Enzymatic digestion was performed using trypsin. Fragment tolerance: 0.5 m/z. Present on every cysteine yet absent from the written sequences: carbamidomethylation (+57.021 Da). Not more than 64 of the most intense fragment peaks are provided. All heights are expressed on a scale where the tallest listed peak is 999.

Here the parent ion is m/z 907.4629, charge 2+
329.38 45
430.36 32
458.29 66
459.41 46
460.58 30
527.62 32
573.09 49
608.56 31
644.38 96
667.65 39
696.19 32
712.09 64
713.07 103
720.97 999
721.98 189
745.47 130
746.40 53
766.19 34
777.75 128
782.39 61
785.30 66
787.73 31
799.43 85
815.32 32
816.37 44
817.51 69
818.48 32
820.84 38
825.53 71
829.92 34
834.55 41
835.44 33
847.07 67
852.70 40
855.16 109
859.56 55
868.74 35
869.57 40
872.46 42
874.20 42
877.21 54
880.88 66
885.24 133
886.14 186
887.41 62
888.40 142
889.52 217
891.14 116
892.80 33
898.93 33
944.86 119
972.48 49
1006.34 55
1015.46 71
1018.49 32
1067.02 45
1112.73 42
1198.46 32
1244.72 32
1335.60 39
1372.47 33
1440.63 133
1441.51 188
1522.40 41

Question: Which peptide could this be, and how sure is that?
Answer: FLIPVNDAGAATADEPGR
Estimated confidence: very strong, 99%

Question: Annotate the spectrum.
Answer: 329.38 y3, 458.29 y4, 573.09 y5, 644.38 y6, 745.47 y7, 816.37 y8, 887.41 y9, 1015.46 y11, 1244.72 y13, 1440.63 y15, 720.97 y15++, 777.75 y16++, 799.43 b7, 869.57 y9-H2O, 782.39 b7-NH3, 746.40 y7 isotope

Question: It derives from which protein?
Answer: Uncharacterized protein (M408DRAFT_329730, A0A0C3B7N4), residues 57 to 74.

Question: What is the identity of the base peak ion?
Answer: It is y15++ at m/z 720.97: the last 15 residues (PVNDAGAATADEPGR), charge 2+.

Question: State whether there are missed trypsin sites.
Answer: It has none.

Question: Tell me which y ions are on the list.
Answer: y3, y4, y5, y6, y7, y8, y9, y11, y13, y15 and y16.